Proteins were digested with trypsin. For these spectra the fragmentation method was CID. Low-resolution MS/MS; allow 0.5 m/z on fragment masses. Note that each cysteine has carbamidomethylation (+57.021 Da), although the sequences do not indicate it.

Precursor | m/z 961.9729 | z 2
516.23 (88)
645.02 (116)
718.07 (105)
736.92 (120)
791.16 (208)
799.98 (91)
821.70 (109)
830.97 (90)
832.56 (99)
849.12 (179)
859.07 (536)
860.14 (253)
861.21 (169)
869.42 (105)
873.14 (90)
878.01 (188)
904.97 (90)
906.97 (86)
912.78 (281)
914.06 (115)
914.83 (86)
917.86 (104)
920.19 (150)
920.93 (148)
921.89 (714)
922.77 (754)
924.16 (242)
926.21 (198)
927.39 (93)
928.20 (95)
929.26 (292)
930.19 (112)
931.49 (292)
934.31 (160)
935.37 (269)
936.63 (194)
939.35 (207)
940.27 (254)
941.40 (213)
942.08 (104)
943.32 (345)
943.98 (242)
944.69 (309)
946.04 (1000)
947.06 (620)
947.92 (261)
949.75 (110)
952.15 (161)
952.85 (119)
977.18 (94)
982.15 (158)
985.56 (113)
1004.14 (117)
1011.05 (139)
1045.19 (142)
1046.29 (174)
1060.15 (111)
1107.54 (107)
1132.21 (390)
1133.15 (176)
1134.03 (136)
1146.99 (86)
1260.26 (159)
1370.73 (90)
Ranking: {"SFISDLQSVSPLTEDER": 0.90}
Formula: C82H131N21O32; Monoisotopic mass: 1921.9269 Da; Intensity explained: 30%; Cleavages seen: 5 of 16; Measured neutral mass: 1921.931 Da; Residues the ladder does not order: S1-L6, P11-R17
Peak annotations:
mz,ion
645.02,b6-H2O
791.16,b7
859.07,y7
878.01,b8
946.04,y8
947.06,y8 M+1
952.85,precursor-H2O²⁺
977.18,b9
1045.19,y9
1046.29,b10-H2O
1132.21,y10
1133.15,y10 M+1
1260.26,y11